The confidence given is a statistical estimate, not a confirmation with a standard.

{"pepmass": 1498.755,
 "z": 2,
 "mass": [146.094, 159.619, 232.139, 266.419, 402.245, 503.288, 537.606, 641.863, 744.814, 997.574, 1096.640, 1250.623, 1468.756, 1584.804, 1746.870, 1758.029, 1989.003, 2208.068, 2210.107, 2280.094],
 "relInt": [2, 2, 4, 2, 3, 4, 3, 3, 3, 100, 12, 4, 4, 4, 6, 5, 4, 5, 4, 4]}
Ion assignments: y(2) 232.139, y(4) 402.245, y(5) 503.288, y(11) 997.574, y(12) 1096.640, b(11) 1250.623, y(15) 1468.756, y(17) 1746.870, y(21) 2208.068
Call: LELSQFAGYQLYDNEEVPGGGIITGIGR
Confidence in the match: 90%
Modifications: none | Elemental formula: C134H206N34O44 | Matched intensity: 80% | Cleavages seen: 8 of 27 | Source protein: Methylcrotonoyl-CoA carboxylase beta chain, mitochondrial (MCCC2, Q9HCC0) | Species: Homo sapiens | Order not fixed by the main ion series: L1-A7, G8-L11, Y12-D13, N14-E16, P18-I23, G25-I26, G27-R28

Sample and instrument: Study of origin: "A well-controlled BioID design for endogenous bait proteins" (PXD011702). This one is from Homo sapiens. Conditions of this sample: strain: HCT116; material: cells; treatment: doxorubicin and biotin; dose: doxorubicin 1 µM; biotin 50 µM; time: 24 h; medium: McCoy's 5A with dialyzed FBS; extract: streptavidin enrichment of biotinylated proteins. The peptides come from proteins digested with trypsin. Spectra were acquired on Q Exactive. Fragments with a clear isotope pattern were recalculated as singly charged ions.